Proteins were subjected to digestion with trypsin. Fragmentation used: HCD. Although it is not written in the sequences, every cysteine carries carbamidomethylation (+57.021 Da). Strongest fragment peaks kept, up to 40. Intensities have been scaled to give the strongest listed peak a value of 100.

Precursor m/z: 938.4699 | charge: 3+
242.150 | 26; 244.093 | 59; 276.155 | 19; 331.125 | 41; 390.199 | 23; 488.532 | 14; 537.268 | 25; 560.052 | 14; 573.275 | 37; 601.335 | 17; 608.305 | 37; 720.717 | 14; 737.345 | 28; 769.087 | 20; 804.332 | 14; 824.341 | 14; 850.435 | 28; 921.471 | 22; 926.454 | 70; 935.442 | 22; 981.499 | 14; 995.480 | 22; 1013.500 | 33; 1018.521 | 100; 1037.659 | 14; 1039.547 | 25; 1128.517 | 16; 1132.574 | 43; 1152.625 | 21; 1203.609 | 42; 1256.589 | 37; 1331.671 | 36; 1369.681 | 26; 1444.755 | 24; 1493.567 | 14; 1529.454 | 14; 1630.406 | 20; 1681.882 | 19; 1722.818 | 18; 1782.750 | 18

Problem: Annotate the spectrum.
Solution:
242.150 internal-QI
244.093 b2
331.125 b3
390.199 y4
537.268 y5
608.305 y6
737.345 y7
850.435 y8
921.471 y9
995.480 b10-H2O
1013.500 b10
1018.521 y10
1128.517 b11
1132.574 y11
1203.609 y12
1256.589 b12
1331.671 y13
1369.681 b13
1444.755 y14

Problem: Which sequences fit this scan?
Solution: DQSPGKGTLEDQIIQANPALEAFGN[Deamidated]AK
How sure: 0.99

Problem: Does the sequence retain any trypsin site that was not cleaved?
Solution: The number of missed sites is 1: after K6.

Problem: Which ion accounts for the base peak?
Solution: m/z 1018.521 = y10; the last 10 residues (PALEAFGNAK), charge 1+.

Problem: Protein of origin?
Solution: Myosin-7 (MYH7, P12883), residues 208 to 234.

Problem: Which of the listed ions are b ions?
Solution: b2, b3, b10, b11, b12 and b13.